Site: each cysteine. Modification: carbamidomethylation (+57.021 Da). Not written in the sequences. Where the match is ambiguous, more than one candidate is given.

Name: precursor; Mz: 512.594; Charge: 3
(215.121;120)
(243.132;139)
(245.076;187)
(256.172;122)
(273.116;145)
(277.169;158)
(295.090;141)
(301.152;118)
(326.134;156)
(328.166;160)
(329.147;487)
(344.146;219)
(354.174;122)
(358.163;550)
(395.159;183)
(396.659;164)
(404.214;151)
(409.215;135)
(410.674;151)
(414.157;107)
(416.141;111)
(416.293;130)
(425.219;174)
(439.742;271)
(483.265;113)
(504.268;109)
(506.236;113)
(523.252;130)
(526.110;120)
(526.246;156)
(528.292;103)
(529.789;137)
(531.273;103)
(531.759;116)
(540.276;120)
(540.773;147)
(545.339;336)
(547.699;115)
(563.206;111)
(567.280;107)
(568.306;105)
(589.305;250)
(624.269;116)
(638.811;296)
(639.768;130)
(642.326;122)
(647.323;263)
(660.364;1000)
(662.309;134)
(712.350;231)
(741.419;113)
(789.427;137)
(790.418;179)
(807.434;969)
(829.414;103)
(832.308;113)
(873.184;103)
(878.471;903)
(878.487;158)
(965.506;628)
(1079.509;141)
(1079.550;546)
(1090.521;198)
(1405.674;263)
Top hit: LEDVNSAFDELKR
Confidence: almost certain
Runners-up: n/a
PTMs: none; Chemical formula: C66H106N18O24; Intensity explained: 63%; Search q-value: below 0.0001; Source protein: NAD/mycothiol-dependent formaldehyde dehydrogenase (CCNA_03124, A0A0H3CBH0); Organism: Caulobacter vibrioides; Residues the ladder does not order: L1-E2, L11-R13
Interpreted peaks:
243.132: b2
245.076: int(ED)
273.116: int(NSA)
301.152: int(VNS)
326.134: int(EDV-H2O)
329.147: int(DVN)
344.146: int(EDV)
358.163: b3
404.214: y6(2+)
416.293: y3
439.742: y7(2+)
483.265: y8(2+)
531.273: y9-H2O(2+)
531.759: y9-NH3(2+)
540.276: y9(2+)
540.773: y9(2+) 13C
545.339: y4
638.811: y11-NH3(2+)
647.323: y11(2+)
660.364: y5
789.427: y6-H2O
790.418: y6-NH3
807.434: y6
878.471: y7
965.506: y8
1079.550: y9
1405.674: y12-NH3

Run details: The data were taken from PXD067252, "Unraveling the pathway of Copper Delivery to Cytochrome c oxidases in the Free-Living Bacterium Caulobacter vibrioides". Species of origin: Caulobacter vibrioides NA1000. Sample conditions: strain: NA1000; material: whole cells. Protein cleavage by trypsin. Measurements were performed with timsTOF Pro as the instrument.